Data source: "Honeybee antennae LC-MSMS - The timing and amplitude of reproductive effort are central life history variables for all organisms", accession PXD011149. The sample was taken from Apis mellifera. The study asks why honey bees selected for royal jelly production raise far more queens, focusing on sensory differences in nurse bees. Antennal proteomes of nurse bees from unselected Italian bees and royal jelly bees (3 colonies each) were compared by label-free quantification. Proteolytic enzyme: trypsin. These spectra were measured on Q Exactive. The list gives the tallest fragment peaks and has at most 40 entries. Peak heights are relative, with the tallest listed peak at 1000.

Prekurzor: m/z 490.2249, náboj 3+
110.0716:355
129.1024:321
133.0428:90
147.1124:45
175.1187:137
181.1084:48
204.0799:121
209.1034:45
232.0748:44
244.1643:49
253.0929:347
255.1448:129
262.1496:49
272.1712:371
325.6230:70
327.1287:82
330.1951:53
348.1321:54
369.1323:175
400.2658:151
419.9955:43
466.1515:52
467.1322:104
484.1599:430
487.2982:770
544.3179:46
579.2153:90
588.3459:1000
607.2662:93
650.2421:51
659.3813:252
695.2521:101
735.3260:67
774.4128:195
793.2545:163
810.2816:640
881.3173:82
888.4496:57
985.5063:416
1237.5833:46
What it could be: {"C[Carbamidomethyl]AHDPNDATSKPR": "confident"}
Formula: C58H93N21O22S; Calculated monoisotopic mass: 1467.6525 Da; Error: +0.3 ppm; Bond coverage: 11 of 12; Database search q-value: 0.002; From protein: Uncharacterized protein LOC102656354 (LOC102656354, A0A7M7IJL8); Organism: Apis mellifera; Residues whose order the peaks leave open: C1-A2
Matched peaks: y1 +R 175.1187 | y2 +P 272.1712 | y3 +K 400.2658 | y4 +S 487.2982 | y5 +T 588.3459 | y6 +A 659.3813 | y6 2+ 330.1951 | y7 +D 774.4128 | y8 +N 888.4496 | y9 +P 985.5063 | y11 +HD 1237.5833 | b2 +C[Carbamidomethyl]A 232.0748 | b3 +H 369.1323 | b4 +D 484.1599 | b6 +PN 695.2521 | b6 2+ 348.1321 | b7 +D 810.2816 | b8 +A 881.3173 | y2-NH3 255.1448 | b4-H2O 466.1515 | b7-NH3 793.2545 | a1 133.0428 | a2 204.0799 | int(AH-CO) 181.1084 | int(AH) 209.1034 | int(HD) 253.0929 | int(DPN) 327.1287 | imm H 110.0716